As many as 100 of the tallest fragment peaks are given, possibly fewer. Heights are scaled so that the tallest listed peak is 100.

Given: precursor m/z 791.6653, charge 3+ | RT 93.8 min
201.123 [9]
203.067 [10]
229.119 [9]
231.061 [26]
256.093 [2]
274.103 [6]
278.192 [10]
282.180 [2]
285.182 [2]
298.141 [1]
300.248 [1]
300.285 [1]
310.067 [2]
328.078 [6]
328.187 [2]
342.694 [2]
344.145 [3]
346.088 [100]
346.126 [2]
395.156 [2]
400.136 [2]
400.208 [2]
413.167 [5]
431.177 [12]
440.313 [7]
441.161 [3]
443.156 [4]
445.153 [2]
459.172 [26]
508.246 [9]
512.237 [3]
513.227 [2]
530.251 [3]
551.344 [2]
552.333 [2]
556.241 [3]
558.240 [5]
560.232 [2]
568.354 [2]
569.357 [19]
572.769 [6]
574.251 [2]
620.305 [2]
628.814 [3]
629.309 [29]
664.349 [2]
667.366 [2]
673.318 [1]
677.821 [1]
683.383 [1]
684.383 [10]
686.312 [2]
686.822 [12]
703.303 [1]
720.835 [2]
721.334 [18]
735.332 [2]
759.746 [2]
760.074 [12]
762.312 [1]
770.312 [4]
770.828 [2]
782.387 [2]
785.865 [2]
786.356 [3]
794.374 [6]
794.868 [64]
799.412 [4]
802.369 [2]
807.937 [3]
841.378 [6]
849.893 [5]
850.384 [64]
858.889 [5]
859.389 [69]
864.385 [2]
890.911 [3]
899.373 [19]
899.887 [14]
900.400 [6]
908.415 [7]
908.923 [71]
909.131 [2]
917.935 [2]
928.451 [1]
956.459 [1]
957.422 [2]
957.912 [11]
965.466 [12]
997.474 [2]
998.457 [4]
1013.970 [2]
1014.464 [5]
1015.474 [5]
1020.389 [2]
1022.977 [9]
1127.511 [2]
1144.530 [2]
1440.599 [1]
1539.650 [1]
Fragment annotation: b_3 346.088 | y_15-H3PO4(2+) 908.923 | y_14-H3PO4(2+) 859.389 | y_13-H3PO4(2+) 794.868 | y_10(2+) 629.309 | b_4 459.172 | b_2 231.061 | y_4 569.357 | y_14-H2O(2+) 899.373 | y_12-H3PO4(2+) 721.334 | y_16-H3PO4(2+) 965.466 | a_4 431.177 | y_11(2+) 686.822 | y_15(2+) 957.912 | y_5 684.383 | a_2 203.067 | y_2 278.192 | internal-DL 229.119 | y_8(2+) 508.246 | internal-DL-CO 201.123 | y_17-H3PO4(2+) 1022.977 | y_3 440.313 | y_9(2+) 572.769 | b_3-H2O 328.078 | b_5 558.240 | y_8-NH3 998.457 | y_6 799.412 | b_4-H2O 441.161 | internal-DDL 344.145 | y_9-NH3 1127.511 | y_6(2+) 400.208 | y_10-H2O(2+) 620.305 | y_5(2+) 342.694 | internal-DLV 328.187 | internal-ESE 346.126 | y_6-NH3 782.387 | y_8-H2O 997.474 | y_4(2+) 285.182 | y_9 1144.530 | y_4-H2O 551.344 | y_4-NH3 552.333 | y_11-H2O(2+) 677.821 | y_12 1539.650 | y_7 928.451
Suggested sequence: DDDLVEFS(+79.97)DLESEDDER(+6.02)PR(+6.02) (confident)
Formula: C81[13C]12H142N25O45P | Theoretical neutral mass: 2371.9732 Da | Mass error: +0.4 ppm | Bond coverage: 15 of 18 | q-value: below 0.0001 | Organism: Homo sapiens

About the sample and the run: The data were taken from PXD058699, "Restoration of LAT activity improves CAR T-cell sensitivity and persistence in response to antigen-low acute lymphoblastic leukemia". The analysed material came from Homo sapiens. Digestion of the proteins employed trypsin. Fragment spectra were generated by HCD and measured on Q Exactive HF-X.